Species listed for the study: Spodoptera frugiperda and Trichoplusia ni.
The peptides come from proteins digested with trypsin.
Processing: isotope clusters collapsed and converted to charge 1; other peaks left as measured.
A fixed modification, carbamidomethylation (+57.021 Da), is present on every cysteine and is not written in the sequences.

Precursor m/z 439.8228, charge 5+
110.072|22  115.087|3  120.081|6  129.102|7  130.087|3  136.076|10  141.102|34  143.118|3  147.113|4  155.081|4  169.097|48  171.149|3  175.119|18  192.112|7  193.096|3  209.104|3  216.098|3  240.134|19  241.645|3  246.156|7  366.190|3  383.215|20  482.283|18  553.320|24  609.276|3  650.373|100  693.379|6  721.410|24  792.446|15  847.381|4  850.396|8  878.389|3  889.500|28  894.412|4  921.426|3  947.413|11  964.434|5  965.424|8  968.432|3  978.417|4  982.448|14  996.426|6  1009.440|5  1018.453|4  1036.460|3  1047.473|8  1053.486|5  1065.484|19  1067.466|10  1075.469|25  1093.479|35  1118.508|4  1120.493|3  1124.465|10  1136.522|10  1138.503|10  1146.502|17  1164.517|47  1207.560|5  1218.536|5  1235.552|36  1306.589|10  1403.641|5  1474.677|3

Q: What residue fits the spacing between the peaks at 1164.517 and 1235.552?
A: Peak-to-peak difference 71.035; matches alanine (A), residue mass 71.037.

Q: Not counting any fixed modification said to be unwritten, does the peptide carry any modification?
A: No reportable modification.

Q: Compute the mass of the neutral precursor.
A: 2194.078 Da, from (m/z − 1.00728) × 5.

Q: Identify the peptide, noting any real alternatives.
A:
* APGYTHNAHSQAAPAAPAVHAR (99%)

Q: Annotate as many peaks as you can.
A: y1 +R = 175.119 | y2 +A = 246.156 | y3 +H = 383.215 | y3^2 = 192.112 | y4 +V = 482.283 | y4^2 = 241.645 | y5 +A = 553.320 | y6 +P = 650.373 | y7 +A = 721.410 | y8 +A = 792.446 | y9 +P = 889.500 | b2 +AP = 169.097 | b10 = 1036.460 | b11 +Q = 1164.517 | b12 +A = 1235.552 | b13 +A = 1306.589 | b14 +P = 1403.641 | b15 +A = 1474.677 | y3-NH3 = 366.190 | b6-H2O = 609.276 | b10-H2O = 1018.453 | b11-H2O = 1146.502 | b12-NH3 = 1218.536 | a2 = 141.102 | a11 = 1136.522 | a12 = 1207.560 | int(PG) = 155.081 | int(AH) = 209.104 | int(SQ) = 216.098 | int(AAP) = 240.134 | H immonium = 110.072 | Y immonium = 136.076

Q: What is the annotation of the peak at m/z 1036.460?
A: The annotation at m/z 1036.460 is b10, which stands for the first 10 residues (APGYTHNAHS), charge 1+.

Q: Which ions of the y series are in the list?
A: y1, y2, y3, y4, y5, y6, y7, y8 and y9.

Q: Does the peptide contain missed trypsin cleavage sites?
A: Count: 0.